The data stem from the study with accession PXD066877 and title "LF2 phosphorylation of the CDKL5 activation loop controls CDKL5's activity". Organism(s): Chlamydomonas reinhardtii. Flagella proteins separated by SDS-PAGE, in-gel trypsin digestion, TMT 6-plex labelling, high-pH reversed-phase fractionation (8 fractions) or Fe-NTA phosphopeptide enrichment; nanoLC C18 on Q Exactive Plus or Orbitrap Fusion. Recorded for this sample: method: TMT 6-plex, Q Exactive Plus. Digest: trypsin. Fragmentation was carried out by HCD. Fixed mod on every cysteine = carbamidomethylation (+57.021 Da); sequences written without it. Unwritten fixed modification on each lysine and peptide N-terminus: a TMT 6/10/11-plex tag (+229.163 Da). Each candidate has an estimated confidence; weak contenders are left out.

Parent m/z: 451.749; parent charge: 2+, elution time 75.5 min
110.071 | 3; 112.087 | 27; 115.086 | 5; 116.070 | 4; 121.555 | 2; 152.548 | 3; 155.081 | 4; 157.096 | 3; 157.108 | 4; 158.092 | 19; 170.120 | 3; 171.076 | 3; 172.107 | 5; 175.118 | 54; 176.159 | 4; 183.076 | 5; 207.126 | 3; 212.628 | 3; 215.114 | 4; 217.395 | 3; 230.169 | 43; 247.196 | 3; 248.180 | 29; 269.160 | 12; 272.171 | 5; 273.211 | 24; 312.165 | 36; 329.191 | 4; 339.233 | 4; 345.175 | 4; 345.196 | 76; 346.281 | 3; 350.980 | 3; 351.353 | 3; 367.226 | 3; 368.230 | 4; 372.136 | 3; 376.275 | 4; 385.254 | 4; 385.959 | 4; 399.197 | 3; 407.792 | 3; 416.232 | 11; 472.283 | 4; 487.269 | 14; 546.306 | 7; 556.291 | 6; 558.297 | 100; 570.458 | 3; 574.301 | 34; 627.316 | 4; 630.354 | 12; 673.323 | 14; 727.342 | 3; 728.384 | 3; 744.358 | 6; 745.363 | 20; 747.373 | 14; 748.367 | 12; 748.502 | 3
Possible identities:
1. DAASPGR (0.80)
2. DAGTPGR (0.10)
Peak identities (first sequence): y1 (175.118); y3 (329.191); y6 (558.297); b1 (345.196); b2 (416.232); b3 (487.269); b4 (574.301); y1-H2O (157.108); y1-NH3 (158.092); y2-NH3 (215.114); y3-NH3 (312.165); y4-NH3 (399.197); b4-H2O (556.291); a4 (546.306); int(PG) (155.081); imm(R-NH3) (112.087); tag ion (230.169)